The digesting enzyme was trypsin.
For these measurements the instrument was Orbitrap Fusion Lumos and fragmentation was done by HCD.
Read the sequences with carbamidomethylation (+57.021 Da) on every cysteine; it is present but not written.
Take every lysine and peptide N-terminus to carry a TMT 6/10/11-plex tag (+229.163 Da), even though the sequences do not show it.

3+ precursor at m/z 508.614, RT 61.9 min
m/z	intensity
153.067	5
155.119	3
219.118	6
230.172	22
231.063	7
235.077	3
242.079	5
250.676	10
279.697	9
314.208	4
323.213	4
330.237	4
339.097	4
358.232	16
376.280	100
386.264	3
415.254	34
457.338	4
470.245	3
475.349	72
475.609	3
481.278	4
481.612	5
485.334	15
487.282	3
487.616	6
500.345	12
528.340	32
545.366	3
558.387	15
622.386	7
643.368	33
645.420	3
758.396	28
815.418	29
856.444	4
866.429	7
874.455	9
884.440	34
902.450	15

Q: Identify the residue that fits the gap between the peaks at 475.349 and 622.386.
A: The gap is 147.037, which matches methionine (M) with oxidation, residue mass 147.035.

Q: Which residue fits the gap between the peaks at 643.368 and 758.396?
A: Measured gap 115.028 versus residue mass 115.027: a match to aspartate (D).

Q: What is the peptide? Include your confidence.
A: QGIDDGSM(+15.99)VK (99%)

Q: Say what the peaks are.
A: 230.172 [intact tag], 231.063 [int DD], 235.077 [int SM(+15.99)], 330.237 [a1], 358.232 [b1], 376.280 [y1], 415.254 [b2], 457.338 [y2-H2O], 475.349 [y2], 487.282 [precursor-CH4SO^3+], 500.345 [a3], 528.340 [b3], 558.387 [y3-CH4SO], 622.386 [y3], 643.368 [b4], 645.420 [y4-CH4SO], 758.396 [b5], 815.418 [b6], 874.455 [a7], 884.440 [b7-H2O], 902.450 [b7]

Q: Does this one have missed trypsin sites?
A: Count: 0.

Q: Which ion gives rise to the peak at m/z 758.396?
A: The peak at m/z 758.396 is assigned to b5, which represents the first 5 residues (QGIDD), charge 1+.

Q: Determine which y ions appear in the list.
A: y1, y2 and y3.

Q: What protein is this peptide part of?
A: Molybdopterin converting factor, subunit 2 (Dhaf_0984, B8FYF7), residues 49 to 58.